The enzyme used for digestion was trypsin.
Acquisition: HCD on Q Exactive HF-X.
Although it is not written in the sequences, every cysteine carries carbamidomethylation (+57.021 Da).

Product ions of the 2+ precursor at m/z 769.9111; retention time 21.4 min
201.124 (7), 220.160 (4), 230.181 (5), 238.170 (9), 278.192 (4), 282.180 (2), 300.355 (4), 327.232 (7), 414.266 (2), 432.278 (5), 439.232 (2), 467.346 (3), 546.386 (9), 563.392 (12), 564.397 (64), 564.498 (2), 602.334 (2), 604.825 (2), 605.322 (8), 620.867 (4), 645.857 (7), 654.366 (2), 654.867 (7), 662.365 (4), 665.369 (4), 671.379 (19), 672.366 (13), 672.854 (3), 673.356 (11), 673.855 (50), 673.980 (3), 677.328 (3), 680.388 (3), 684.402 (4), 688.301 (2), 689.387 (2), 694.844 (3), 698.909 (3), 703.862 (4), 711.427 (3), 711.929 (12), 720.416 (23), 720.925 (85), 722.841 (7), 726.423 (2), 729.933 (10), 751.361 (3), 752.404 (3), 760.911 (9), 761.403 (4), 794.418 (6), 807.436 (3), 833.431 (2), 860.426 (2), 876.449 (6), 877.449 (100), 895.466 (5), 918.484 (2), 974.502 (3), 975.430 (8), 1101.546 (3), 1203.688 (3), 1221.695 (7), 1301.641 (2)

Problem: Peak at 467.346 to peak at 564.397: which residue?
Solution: Observed difference: 97.051. Matching residue: proline (P). Residue mass: 97.053.

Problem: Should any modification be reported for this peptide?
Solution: Yes. Present: a heavy SILAC label on R6, phosphorylation on T8, a SILAC label on K11 and a SILAC label on K13.

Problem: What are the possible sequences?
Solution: TVNSTR[+6.0201]ET[+79.9663]PPK[+4.0251]SK[+4.0251]
Chance of being right: 98%

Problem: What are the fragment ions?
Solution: 877.449 (b8-H3PO4), 720.925 (prec-H3PO4(2+)), 564.397 (y5), 546.386 (y5-H2O), 760.911 (prec-H2O(2+)), 238.170 (y2), 975.430 (b8), 645.857 (b12-H3PO4(2+)), 327.232 (int PPK[+4.0251]), 201.124 (b2), 794.418 (b7), 230.181 (int PK[+4.0251]), 761.403 (prec-NH3(2+)), 665.369 (b6), 620.867 (y11-H3PO4(2+)), 220.160 (y2-H2O), 1203.688 (b11-H3PO4), 974.502 (b9-H3PO4), 467.346 (y4), 694.844 (b12(2+)), 1301.641 (b11), 414.266 (int PPK[+4.0251]S), 439.232 (b8-H3PO4(2+)), 602.334 (b11-H3PO4(2+))

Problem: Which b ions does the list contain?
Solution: b2, b6, b7, b8, b11 and b12.

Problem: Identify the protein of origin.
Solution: Heterochromatin protein 1-binding protein 3 (HP1BP3, Q5SSJ5), residues 44 to 56.